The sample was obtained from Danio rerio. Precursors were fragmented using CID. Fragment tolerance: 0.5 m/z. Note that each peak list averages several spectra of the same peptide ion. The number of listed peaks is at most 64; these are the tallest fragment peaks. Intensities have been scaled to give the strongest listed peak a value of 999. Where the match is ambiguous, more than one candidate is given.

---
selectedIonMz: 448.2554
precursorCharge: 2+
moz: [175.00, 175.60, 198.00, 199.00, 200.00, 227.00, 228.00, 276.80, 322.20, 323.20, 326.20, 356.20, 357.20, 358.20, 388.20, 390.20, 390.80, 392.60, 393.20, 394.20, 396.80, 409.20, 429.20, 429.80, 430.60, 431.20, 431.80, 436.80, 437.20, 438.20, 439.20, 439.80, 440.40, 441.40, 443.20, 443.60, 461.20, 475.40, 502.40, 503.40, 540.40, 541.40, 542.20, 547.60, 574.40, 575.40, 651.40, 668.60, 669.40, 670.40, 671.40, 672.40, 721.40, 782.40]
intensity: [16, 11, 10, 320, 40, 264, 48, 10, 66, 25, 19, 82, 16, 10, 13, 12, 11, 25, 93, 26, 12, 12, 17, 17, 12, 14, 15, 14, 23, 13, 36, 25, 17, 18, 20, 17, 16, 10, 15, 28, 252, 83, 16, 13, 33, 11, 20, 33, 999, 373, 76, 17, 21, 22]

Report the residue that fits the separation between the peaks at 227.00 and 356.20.
It works out to 129.20, which fits glutamate (E) (residue mass 129.04).

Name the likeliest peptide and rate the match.
LLEFAFR, probability 99%

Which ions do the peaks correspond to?
a(2) (199.00) | b(2) (227.00) | y(2) (322.20) | b(3) (356.20) | b(3) isotope (357.20) | y(3) (393.20) | y(3) isotope (394.20) | prec-H2O 2+ (439.20) | b(4) (503.40) | y(4) (540.40) | y(4) isotope (541.40) | b(5) (574.40) | b(5) isotope (575.40) | y(5)-H2O (651.40) | y(5) (669.40) | y(5) isotope (670.40) | b(6) (721.40) | y(6) (782.40)

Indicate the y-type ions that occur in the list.
y2, y3, y4, y5 and y6.